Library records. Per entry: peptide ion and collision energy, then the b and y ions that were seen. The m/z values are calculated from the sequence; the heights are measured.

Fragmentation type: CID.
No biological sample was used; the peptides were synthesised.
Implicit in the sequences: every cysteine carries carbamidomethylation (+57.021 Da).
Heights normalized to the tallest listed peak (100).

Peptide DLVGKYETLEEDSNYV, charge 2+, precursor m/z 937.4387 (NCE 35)
281.150 (1) <y2>
328.187 (1) <b3>
482.225 (1) <y4>
513.303 (2) <b5>
574.795 (1) <b10++>
597.251 (2) <y5>
676.366 (3) <b6>
726.294 (7) <y6>
740.346 (2) <b13++>
773.849 (3) <y13++>
797.368 (4) <b14++>
805.409 (20) <b7>
823.383 (11) <y14++>
855.337 (23) <y7>
878.899 (100) <b15++>
906.457 (10) <b8>
968.421 (6) <y8>
1019.541 (36) <b9>
1069.468 (12) <y9>
1148.583 (20) <b10>
1198.511 (3) <y10>
1277.626 (11) <b11>
1361.574 (3) <y11>
1392.653 (5) <b12>
1479.685 (3) <b13>
1546.691 (6) <y13>
1593.728 (5) <b14>

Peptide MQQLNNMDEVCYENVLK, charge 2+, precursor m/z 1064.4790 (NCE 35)
359.265 (3) <y3>
388.165 (9) <b3>
473.308 (16) <y4>
501.249 (11) <b4>
602.351 (16) <y5>
615.292 (7) <b5>
700.315 (2) <y11++>
729.335 (6) <b6>
765.414 (27) <y6>
814.358 (2) <y13++>
860.375 (15) <b7>
870.900 (2) <y14++>
925.445 (100) <y7>
934.930 (52) <y15++>
975.402 (10) <b8>
998.959 (4) <y16++>
1024.513 (39) <y8>
1104.445 (7) <b9>
1153.556 (30) <y9>
1203.513 (23) <b10>
1268.583 (56) <y10>
1363.544 (5) <b11>
1399.623 (27) <y11>
1513.666 (23) <y12>
1526.607 (6) <b12>
1627.709 (34) <y13>
1655.650 (4) <b13>
1740.793 (14) <y14>
1769.693 (3) <b14>
1868.761 (9) <b15>
1981.845 (3) <b16>

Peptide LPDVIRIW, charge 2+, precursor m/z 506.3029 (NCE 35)
205.097 (2) <y1>
211.144 (5) <b2>
318.181 (2) <y2>
326.171 (5) <b3>
347.716 (2) <b6++>
404.258 (3) <b7++>
425.239 (9) <b4>
449.761 (100) <y7++>
474.282 (9) <y3>
538.324 (2) <b5>
587.366 (21) <y4>
686.435 (8) <y5>
694.425 (4) <b6>
801.462 (23) <y6>
807.509 (7) <b7>
898.515 (5) <y7>

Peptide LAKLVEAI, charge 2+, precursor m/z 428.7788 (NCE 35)
132.102 (21) <y1>
185.128 (22) <b2>
203.139 (26) <y2>
313.223 (9) <b3>
327.713 (1) <b6++>
332.182 (23) <y3>
363.231 (36) <b7++>
372.237 (8) <y7++>
525.376 (52) <b5>
544.334 (9) <y5>
654.419 (49) <b6>
672.429 (64) <y6>
725.456 (100) <b7>
743.466 (14) <y7>